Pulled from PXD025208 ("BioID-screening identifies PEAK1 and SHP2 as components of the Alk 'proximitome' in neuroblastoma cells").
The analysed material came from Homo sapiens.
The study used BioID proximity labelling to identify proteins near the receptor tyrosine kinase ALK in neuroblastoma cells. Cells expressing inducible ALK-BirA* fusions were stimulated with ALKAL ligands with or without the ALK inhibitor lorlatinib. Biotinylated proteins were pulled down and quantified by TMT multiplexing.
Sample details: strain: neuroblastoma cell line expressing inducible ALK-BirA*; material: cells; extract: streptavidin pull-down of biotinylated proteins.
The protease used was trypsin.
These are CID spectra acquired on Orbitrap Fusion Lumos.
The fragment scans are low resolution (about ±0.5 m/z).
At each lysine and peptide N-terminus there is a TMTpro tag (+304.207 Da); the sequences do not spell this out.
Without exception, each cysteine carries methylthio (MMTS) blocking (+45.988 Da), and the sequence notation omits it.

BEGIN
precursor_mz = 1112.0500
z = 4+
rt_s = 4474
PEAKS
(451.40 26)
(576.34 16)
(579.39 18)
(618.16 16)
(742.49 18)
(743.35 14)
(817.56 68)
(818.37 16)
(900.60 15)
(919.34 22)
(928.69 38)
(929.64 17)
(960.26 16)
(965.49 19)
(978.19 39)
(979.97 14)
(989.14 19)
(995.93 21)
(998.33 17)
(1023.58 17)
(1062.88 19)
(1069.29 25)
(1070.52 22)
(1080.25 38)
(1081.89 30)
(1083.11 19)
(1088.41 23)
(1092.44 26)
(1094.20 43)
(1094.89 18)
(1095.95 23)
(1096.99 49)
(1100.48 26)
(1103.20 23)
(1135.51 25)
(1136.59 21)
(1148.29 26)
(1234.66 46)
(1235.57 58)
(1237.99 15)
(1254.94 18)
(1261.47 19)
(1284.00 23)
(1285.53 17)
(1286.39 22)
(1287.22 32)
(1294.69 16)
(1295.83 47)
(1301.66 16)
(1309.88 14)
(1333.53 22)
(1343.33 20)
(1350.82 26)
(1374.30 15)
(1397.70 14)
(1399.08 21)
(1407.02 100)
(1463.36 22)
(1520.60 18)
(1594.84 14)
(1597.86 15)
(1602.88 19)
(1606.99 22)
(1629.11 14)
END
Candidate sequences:
1) SAIGEEDEVN[+0.9840]GNLLETDVDGQVGTTQENLNQQYQK, probability 55%
2) SAIGEEDEVNGN[+0.9840]LLETDVDGQVGTTQENLNQQYQK, probability 10%
The fragments leave the site open.
Precursor neutral mass: 4444.171 Da
Assignments (best match):
- y22^2, 1407.02
- b13^2, 817.56
- y19^2, 1235.57
- b22^2, 1295.83
- b9, 1234.66
- y14^2, 978.19
- y13^2, 928.69
- y1, 451.40
- b8, 1135.51
- b18^2, 1095.95
- y23^2, 1463.36
- b8+i, 1136.59
- y24^2 or b12, 1520.60
- y3, 742.49
- y2, 579.39
- b3, 576.34